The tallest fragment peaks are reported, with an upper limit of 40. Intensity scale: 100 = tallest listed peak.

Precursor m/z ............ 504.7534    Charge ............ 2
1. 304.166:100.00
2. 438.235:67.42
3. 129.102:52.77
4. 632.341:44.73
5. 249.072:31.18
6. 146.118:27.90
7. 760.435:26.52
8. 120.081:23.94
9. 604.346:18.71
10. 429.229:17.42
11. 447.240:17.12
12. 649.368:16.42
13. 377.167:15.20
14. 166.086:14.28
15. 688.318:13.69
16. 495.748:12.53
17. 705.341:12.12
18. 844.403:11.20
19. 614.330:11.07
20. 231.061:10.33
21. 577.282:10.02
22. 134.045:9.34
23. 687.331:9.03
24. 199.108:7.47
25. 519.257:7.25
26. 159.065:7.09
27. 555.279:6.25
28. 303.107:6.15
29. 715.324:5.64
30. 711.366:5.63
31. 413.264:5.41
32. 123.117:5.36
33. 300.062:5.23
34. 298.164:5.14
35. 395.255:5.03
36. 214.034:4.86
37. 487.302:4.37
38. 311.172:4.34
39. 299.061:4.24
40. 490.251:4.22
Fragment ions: F immonium (120.08) | y1 (166.09) | p-H2O++ (495.75) | b7-H2O (711.37)
Shortlist:
  KLSDDIGNF	toss-up
Precursor neutral mass: 1007.492 Da

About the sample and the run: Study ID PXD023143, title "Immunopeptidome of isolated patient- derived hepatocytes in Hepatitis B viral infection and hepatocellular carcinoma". Source organism: Homo sapiens. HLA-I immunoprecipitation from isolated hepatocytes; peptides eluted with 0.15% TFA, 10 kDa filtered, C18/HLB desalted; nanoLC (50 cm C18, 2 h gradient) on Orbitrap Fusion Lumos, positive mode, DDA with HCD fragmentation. Experimental condition: extract: HLA-I bound peptides (immunoprecipitation). A protease was not used on the sample before the peptides were measured. How were the spectra acquired? On Orbitrap Fusion Lumos, using HCD.